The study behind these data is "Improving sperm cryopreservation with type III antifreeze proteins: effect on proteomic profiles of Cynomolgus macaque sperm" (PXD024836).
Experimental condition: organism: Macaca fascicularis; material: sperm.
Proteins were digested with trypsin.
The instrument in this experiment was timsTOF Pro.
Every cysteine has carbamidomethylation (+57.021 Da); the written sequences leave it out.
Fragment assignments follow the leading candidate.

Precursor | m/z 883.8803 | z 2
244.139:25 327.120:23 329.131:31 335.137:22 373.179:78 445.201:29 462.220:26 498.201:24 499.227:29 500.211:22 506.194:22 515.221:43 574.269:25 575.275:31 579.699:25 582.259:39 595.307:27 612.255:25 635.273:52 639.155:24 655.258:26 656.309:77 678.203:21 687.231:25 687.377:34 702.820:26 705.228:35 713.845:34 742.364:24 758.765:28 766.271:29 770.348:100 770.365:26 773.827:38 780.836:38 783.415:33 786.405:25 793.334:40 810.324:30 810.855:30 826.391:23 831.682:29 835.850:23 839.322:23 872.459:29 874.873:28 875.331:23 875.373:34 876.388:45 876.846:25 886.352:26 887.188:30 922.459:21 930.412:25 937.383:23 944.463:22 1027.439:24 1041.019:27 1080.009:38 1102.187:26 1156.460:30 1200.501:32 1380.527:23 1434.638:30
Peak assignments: y3 +QGM 335.14; y4 +Y 498.20; b2 +SR 244.14; b3 +E 373.18; b5 +PW 656.31; b6 +N 770.37; b8 +PC 1027.44; b12^2+ 780.84; a6 742.36; parent-H2O^2+ 874.87; parent-NH3^2+ 875.37
Top candidate: SREPWNPCELYQGM
Match confidence: firm
Theoretical neutral mass: 1765.7552 Da; Error: -5.2 ppm; Backbone bonds with an ion: 8 of 13; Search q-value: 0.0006; Neutral mass: 1765.746 Da; Specificity: one end was not made by the enzyme; Order not fixed by the main ion series: S1-R2, P4-W5, P7-C8, E9-L10, G13-M14